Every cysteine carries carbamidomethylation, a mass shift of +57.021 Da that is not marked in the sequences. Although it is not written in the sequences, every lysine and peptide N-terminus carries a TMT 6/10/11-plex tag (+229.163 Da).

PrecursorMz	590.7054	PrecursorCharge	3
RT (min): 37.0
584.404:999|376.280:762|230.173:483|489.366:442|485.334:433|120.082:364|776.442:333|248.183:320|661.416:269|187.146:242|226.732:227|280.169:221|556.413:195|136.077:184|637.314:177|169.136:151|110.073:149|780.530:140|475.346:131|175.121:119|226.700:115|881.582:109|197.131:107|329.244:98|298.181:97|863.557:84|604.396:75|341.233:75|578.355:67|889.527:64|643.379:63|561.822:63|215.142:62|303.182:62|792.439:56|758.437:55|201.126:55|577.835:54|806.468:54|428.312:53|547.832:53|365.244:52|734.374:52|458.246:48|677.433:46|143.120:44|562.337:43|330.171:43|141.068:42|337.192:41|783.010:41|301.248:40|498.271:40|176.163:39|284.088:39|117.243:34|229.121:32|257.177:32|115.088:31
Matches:
1) VVGVPVTIN(+0.98)GDLK - high, 99%
Modified residues: deamidation on N9
Theoretical neutral mass: 1769.0704 Da
Cleavages seen: 11 of 12
Interpreted peaks: b4 at 584.404, y1 at 376.280, tag ion at 230.173, y2 at 489.366, b3 at 485.334, y5 at 776.442, y4 at 661.416, internal TI-CO at 187.146, internal PVT-H2O at 280.169, a4 at 556.413, internal VP-CO at 169.136, b6 at 780.530, b7 at 881.582, internal VP at 197.131, b1 at 329.244, internal PVT at 298.181, b7-H2O at 863.557, y3 at 604.396, y6 at 889.527, y10^2+ at 643.379, internal TI at 215.142, y5-H2O at 758.437, internal VT at 201.126, b2 at 428.312, internal TIN(+0.98) at 330.171, a1 at 301.248, internal IN(+0.98) at 229.121

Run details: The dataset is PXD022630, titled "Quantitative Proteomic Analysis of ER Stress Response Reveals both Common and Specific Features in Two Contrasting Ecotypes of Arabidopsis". The origin of the sample is Arabidopsis thaliana. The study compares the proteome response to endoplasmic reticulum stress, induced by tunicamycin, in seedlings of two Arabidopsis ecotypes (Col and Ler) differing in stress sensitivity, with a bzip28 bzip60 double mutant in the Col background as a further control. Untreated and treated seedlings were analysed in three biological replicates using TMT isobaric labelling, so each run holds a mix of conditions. Whole 9-day-old seedlings treated 12 h with 5 µg/mL tunicamycin or untreated; urea lysis, TCA precipitation, trypsin digestion, TMT labelling, high-pH reverse-phase fractionation, nanoLC-MS/MS on Q Exactive Plus. Sample details: material: whole seedlings. Proteins were subjected to digestion with trypsin. Fragmentation type: HCD.